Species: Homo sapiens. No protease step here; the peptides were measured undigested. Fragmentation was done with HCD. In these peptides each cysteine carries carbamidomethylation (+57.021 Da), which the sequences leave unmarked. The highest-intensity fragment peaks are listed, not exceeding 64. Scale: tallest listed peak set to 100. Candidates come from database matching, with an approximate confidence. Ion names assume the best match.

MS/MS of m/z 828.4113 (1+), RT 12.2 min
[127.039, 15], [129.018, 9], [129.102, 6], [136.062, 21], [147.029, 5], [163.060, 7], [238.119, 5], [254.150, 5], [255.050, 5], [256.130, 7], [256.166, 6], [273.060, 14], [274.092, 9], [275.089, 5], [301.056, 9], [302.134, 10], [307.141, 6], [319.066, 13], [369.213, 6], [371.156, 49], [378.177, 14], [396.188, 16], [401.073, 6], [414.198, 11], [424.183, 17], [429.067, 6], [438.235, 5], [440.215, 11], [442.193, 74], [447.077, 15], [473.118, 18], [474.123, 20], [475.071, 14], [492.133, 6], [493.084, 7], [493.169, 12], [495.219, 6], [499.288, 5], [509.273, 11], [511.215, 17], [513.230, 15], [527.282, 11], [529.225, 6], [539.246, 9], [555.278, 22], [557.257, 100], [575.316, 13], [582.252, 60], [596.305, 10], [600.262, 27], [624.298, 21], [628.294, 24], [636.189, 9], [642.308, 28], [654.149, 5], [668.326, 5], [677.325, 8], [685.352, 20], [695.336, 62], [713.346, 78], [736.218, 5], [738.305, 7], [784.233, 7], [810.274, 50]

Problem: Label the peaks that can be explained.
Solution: 238.119 is SAP-H2O internal, 256.130 is SAP internal, 302.134 is y3, 369.213 is b4, 371.156 is PSAD internal, 438.235 is b5-H2O, 442.193 is y5-H2O, 499.288 is a6, 509.273 is b6-H2O, 527.282 is b6, 539.246 is y6-H2O, 557.257 is y6, 624.298 is b7-H2O, 628.294 is y7, 642.308 is b7, 685.352 is a8, 695.336 is b8-H2O, 713.346 is b8

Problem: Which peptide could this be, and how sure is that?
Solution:
  ISAPSADAP - 0.99